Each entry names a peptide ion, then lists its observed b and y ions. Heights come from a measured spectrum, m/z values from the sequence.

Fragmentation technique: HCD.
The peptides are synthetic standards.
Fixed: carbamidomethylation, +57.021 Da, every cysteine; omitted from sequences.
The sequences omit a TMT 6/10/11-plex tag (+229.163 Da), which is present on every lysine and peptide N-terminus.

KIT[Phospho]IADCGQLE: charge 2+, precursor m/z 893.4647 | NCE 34
148.060 19 y1
261.145 42 y2
533.327 29 b5²⁺
587.428 61 b1
590.841 80 b6²⁺
606.255 9 y5
670.856 17 b7²⁺
699.367 24 b8²⁺
700.512 16 b2
763.396 100 b9²⁺
819.938 19 b10²⁺
1065.647 5 b5
1180.674 7 b6
1397.726 4 b8

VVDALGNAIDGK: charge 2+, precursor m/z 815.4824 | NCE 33
329.239 23 b1
376.276 12 y1
428.307 16 b2
433.297 100 y2
543.334 44 b3
548.324 44 y3
614.371 17 b4
661.408 9 y4
727.455 21 b5
732.445 5 y5
784.477 9 b6
846.488 5 y6
898.520 10 b7
903.510 17 y7
969.557 17 b8
1016.594 6 y8
1082.641 17 b9
1087.631 17 y9
1197.668 34 b10
1202.658 6 y10
1301.726 8 y11

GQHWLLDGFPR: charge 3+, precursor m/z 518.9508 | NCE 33
175.119 3 y1
272.172 15 y2
276.658 29 b3²⁺
287.192 3 b1
369.698 60 b4²⁺
415.250 30 b2
419.240 2 y3
426.240 28 b5²⁺
476.262 56 y4
482.782 3 b6²⁺
540.295 4 b7²⁺
552.309 100 b3
568.806 3 b8²⁺
591.289 38 y5
704.373 66 y6
817.457 49 y7
1003.536 8 y8

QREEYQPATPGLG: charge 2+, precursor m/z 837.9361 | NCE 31
189.123 10 y2
246.145 6 y3
343.198 100 y4
358.229 2 b1
444.245 15 y5
514.330 2 b2
532.272 26 b6²⁺
580.799 14 b7²⁺
612.335 10 y7
616.317 39 b8²⁺
643.372 2 b3
666.841 60 b9²⁺
715.367 2 b10²⁺
743.878 22 b11²⁺
772.415 5 b4
800.420 12 b12²⁺
935.478 5 b5
1063.537 25 b6
1231.627 9 b8
1332.675 24 b9

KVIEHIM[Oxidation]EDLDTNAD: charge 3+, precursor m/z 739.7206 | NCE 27
134.045 11 y1
205.082 30 y2
294.218 4 b1²⁺
319.125 13 y3
400.294 4 b3²⁺
420.173 9 y4
464.815 17 b4²⁺
533.345 59 b5²⁺
587.428 7 b1
589.887 59 b6²⁺
663.404 30 b7²⁺
727.926 24 b8²⁺
785.439 98 b9²⁺
841.981 59 b10²⁺
899.495 100 b11²⁺
950.018 28 b12²⁺
1007.040 28 b13²⁺
1178.766 7 b6

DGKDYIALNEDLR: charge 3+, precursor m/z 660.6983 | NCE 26
288.203 100 y2
345.197 31 b1
437.755 31 b4²⁺
575.829 6 b6²⁺
667.890 6 b8²⁺
818.449 31 y12²⁺
846.946 100 b11²⁺
1106.584 6 y9

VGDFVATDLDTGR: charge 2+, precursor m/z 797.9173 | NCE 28
175.119 19 y1
232.140 4 y2
329.239 20 b1
333.188 100 y3
386.260 6 b2
448.215 4 y4
501.287 63 b3
561.299 50 y5
648.355 23 b4
676.326 2 y6
747.424 29 b5
777.374 5 y7
818.461 17 b6
848.411 12 y8
919.509 6 b7
947.479 6 y9
1034.536 39 b8
1094.548 37 y10
1147.620 5 b9
1209.575 4 y11
1262.647 32 b10
1266.596 23 y12
1363.694 1 b11
1420.716 6 b12

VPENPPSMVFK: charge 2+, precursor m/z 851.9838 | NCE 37
329.239 100 b1
376.276 46 y1
426.291 4 b2
469.273 6 y6²⁺
517.799 34 y7²⁺
523.344 49 y2
555.334 17 b3
622.413 20 y3
669.377 24 b4
687.868 3 y10²⁺
753.453 12 y4
766.430 4 b5
840.485 14 y5
937.538 37 y6
950.514 2 b7
1034.591 72 y7
1081.555 2 b8
1148.634 8 y8
1180.623 2 b9
1277.676 2 y9
1374.729 26 y10

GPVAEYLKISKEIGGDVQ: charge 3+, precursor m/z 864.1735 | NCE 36
147.076 47 y1
246.145 13 y2
287.192 73 b1
483.313 33 b3
554.350 33 b4
588.299 7 y6
658.903 100 b8²⁺
683.393 53 b5
715.445 40 b9²⁺
758.961 13 b10²⁺
816.490 13 y11²⁺
846.456 33 b6
873.032 13 y12²⁺
954.564 13 y13²⁺
959.540 13 b7
1002.111 13 b12²⁺
1054.604 13 y15²⁺
1074.599 13 y8
1087.164 7 b14²⁺
1152.664 20 y17²⁺
1161.631 33 y9
1173.188 33 b16²⁺
1274.715 20 y10
1316.798 7 b8

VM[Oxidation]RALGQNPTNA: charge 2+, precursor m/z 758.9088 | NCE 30
204.098 32 y2
305.146 14 y3
329.239 35 b1
402.198 100 y4
501.292 14 b7²⁺
516.241 16 y5
558.313 70 b8²⁺
606.840 28 b9²⁺
657.364 54 b10²⁺
714.385 74 b11²⁺
816.496 16 b5
873.518 11 b6
1001.576 16 b7
1115.619 37 b8

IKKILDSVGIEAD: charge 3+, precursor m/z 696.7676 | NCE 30
134.045 29 y1
205.082 37 y2
334.124 7 y3
642.473 5 b5²⁺
690.330 2 y7
699.986 41 b6²⁺
743.502 15 b7²⁺
793.036 27 b8²⁺
821.547 100 b9²⁺
878.089 56 b10²⁺
942.610 61 b11²⁺
978.129 2 b12²⁺

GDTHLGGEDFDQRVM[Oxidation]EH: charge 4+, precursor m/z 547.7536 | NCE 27
156.077 43 y1
285.119 5 y2
320.666 100 b4²⁺
377.208 25 b5²⁺
402.219 58 b2
405.719 11 b6²⁺
408.195 64 y6²⁺
432.155 2 y3
434.230 3 b7²⁺
498.751 5 b8²⁺
503.266 17 b3
531.223 1 y4
539.243 7 y8²⁺
556.265 12 b9²⁺
596.265 4 y15³⁺
640.325 13 b4
678.313 3 b16³⁺
687.324 21 y5
689.788 2 y11²⁺
718.299 13 y12²⁺
753.409 1 b5
774.841 6 y13²⁺

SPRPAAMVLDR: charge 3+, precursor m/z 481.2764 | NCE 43
175.119 100 y1
285.682 16 b3²⁺
290.146 5 y2
317.202 46 b1
369.727 3 b5²⁺
403.230 9 y3
405.245 14 b6²⁺
436.737 2 y8²⁺
470.765 22 b7²⁺
502.298 9 y4
520.300 8 b8²⁺
563.313 4 y10²⁺
576.842 2 b9²⁺
633.339 8 y5
634.355 7 b10²⁺
704.376 9 y6
775.413 6 y7
809.483 1 b6
872.466 17 y8
940.524 3 b7
1039.592 2 b8